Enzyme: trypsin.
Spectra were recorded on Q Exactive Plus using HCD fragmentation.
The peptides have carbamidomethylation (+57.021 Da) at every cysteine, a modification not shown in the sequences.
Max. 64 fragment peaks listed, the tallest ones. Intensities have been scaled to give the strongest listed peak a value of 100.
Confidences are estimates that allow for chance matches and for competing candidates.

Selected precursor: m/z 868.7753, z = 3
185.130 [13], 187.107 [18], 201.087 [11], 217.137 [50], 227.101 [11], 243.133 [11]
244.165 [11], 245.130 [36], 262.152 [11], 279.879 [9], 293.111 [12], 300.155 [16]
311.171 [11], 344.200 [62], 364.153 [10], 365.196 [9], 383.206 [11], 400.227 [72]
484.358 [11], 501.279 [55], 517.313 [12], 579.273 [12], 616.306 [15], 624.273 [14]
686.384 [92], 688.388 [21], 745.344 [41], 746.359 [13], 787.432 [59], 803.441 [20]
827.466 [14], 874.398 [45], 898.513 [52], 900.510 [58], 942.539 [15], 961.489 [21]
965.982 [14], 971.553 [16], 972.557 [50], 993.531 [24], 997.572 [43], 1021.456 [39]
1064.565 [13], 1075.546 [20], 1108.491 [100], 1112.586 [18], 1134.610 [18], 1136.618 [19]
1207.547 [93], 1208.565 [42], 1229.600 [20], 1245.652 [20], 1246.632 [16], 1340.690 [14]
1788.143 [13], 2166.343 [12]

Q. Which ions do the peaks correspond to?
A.
| m/z | ion |
|---|---|
| 400.227 | y3 +PQR |
| 501.279 | y4 +T |
| 616.306 | y5 +D |
| 745.344 | y6 +E |
| 874.398 | y7 +E |
| 1021.456 | y8 +F |
| 1108.491 | y9 +S |
| 1207.547 | y10 +V |
| 245.130 | b2 +MI |
| 344.200 | b3 +V |
| 827.466 | b8 |
| 898.513 | b9 +A |
| 997.572 | b10 +V |
| 1112.586 | b11 +D |
| 383.206 | y3-17 |
| 217.137 | a2 |
| 185.130 | int(AL) |
| 187.107 | int(VS) |
| 201.087 | int(EA) |
| 243.133 | int(LE) |
| 300.155 | int(EAV) |

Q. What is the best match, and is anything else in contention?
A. MIVLGALEAVDWVVSFEEDTPQR
Probability correct: 0.99